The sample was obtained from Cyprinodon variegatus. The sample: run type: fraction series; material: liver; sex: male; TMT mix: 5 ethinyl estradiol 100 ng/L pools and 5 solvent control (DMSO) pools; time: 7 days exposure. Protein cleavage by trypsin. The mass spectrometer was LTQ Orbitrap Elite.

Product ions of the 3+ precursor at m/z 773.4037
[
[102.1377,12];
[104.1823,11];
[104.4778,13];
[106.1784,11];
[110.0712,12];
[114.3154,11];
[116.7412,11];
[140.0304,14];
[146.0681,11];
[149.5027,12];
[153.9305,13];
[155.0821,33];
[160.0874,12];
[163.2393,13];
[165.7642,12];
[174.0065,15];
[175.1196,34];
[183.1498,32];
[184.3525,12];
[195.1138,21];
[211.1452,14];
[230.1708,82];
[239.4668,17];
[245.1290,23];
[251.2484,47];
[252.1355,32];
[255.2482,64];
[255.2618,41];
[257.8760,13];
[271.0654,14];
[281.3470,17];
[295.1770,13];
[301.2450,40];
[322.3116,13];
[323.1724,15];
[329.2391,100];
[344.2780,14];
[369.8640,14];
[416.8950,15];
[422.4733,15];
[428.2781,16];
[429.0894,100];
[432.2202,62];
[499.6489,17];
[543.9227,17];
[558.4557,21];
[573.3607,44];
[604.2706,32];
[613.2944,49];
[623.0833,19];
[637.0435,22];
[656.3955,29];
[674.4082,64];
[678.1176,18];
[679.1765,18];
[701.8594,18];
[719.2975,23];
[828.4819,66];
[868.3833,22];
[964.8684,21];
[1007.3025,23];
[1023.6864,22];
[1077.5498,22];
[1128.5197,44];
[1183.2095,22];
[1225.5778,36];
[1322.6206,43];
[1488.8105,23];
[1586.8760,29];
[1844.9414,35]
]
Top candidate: [TMT6plex]-VPFTPGPAPPPLQADGDQER [99%]
Modifications: a TMT 6/10/11-plex tag on the N-terminus
Calculated monoisotopic mass: 2317.1906 Da
Error: -0.6 ppm
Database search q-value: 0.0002
Taxon: Cyprinodon variegatus
What each peak is: 175.1196 (y(1)), 432.2202 (y(3)), 604.2706 (y(5)), 719.2975 (y(6)), 1128.5197 (y(10)), 1225.5778 (y(11)), 613.2944 (y(11)^2), 329.2391 (b(1)), 573.3607 (b(3)), 674.4082 (b(4)), 828.4819 (b(6)), 656.3955 (b(4)-18), 301.2450 (a(1)), 252.1355 (int PGP), 323.1724 (int PGPA), 230.1708 (whole tag)